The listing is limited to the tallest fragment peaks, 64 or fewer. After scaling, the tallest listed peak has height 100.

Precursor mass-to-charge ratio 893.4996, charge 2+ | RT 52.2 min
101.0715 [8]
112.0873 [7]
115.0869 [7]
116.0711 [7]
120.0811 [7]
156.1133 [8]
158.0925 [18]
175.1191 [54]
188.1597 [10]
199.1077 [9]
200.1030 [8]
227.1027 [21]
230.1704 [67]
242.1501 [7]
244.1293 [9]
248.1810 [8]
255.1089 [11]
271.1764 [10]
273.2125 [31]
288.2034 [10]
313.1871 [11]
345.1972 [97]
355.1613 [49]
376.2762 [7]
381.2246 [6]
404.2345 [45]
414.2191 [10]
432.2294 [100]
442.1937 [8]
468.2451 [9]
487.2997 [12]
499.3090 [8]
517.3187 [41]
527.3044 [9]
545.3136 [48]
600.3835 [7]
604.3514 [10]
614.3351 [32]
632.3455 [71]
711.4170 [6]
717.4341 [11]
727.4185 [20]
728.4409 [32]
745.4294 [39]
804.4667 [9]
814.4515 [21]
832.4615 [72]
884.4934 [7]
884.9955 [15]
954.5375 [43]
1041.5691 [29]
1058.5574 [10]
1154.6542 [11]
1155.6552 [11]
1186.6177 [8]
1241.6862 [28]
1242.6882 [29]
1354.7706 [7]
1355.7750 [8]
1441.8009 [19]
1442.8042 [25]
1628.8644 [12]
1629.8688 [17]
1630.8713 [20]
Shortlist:
#1 (+229.16)-DSISLSPEQLAQLR (confident)
Modifications: a TMT 6/10/11-plex tag on the N-terminus
Theoretical neutral mass: 1784.9835 Da
Precursor mass error: +0.6 ppm
Share of listed intensity explained: 88%
Bond coverage: 11 of 13
Taxon: Mus musculus
Residues the ladder does not order: P7-E8, A11-Q12
Peak labels: 101.0715 immonium Q; 112.0873 immonium R-17; 158.0925 y1-17; 175.1191 y1; 199.1077 internal PE-28; 200.1030 internal AQ; 227.1027 internal PE; 230.1704 tag ion; 242.1501 internal QL; 271.1764 y2-17; 288.2034 y2; 313.1871 internal QLA; 345.1972 b1; 355.1613 internal PEQ; 404.2345 a2; 414.2191 b2-18; 432.2294 b2; 442.1937 internal SPEQ; 468.2451 internal PEQL; 487.2997 y4; 517.3187 a3; 527.3044 b3-18; 545.3136 b3; 600.3835 y5; 604.3514 a4; 614.3351 b4-18; 632.3455 b4; 711.4170 y6-17; 717.4341 a5; 727.4185 b5-18; 728.4409 y6; 745.4294 b5; 804.4667 a6; 814.4515 b6-18; 832.4615 b6; 884.4934 parent-18^2; 884.9955 parent-18^2 13C; 954.5375 y8; 1041.5691 y9; 1058.5574 b8; 1154.6542 y10; 1155.6552 y10 13C; 1186.6177 b9; 1241.6862 y11; 1242.6882 y11 13C; 1354.7706 y12; 1355.7750 y12 13C; 1441.8009 y13; 1442.8042 y13 13C

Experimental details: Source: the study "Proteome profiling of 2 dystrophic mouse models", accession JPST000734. Species of origin: Mus musculus. Experimental condition: strain: C57BL/6 background; material: tibialis anterior muscle; health: mixed: healthy and Duchenne muscular dystrophy models; multiplexed genotypes: wild type, mdx, mdx52 (3 mice each); fraction: IEF fraction 28. Cleaved with trypsin. Fragmentation by HCD; spectra measured on Q Exactive.